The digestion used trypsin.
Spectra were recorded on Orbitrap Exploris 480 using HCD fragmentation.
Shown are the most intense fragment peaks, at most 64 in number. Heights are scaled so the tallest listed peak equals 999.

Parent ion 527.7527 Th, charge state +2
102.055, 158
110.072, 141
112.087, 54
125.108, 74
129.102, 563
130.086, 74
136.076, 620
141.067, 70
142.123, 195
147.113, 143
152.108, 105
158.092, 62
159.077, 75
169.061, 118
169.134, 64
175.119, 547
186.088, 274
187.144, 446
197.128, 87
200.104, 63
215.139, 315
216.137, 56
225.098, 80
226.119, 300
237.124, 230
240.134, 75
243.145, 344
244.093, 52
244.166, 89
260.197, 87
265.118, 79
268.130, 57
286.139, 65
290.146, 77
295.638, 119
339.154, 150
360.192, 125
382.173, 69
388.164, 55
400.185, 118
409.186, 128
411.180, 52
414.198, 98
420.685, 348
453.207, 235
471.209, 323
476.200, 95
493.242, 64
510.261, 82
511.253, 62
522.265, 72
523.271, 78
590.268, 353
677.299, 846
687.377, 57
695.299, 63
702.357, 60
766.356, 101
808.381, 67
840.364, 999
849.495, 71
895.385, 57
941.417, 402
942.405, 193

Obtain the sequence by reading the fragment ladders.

The neutral mass calculated from the precursor m/z 527.7527 and charge 2+ is 1053.491 Da.

y ladder from the C-terminus, baseline water + proton = 19.018:
y1 175.119: +156.101 = R
y2 290.146: +115.027 = D
y3 453.207: +163.061 = Y
y4 590.268: +137.061 = H
y5 677.299: +87.031 = S
y6 840.364: +163.065 = Y
y7 941.417: +101.053 = T
Delta (MH+ - last y): 113.08 = L/I

Match: LTYSHYDR, calculated mass 1053.488 Da. Caveat: nothing in these steps tells L from I.

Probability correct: 0.99
Annotated peaks:
175.119	y(1)
290.146	y(2)
453.207	y(3)
590.268	y(4)
295.638	y(4)++
677.299	y(5)
339.154	y(5)++
840.364	y(6)
420.685	y(6)++
941.417	y(7)
471.209	y(7)++
215.139	b(2)
158.092	y(1)-NH3
197.128	b(2)-H2O
360.192	b(3)-H2O
187.144	a(2)
225.098	int. SH
237.124	int. TY-CO
265.118	int. TY
388.164	int. YSH
110.072	imm. H
112.087	imm. R-NH3
136.076	imm. Y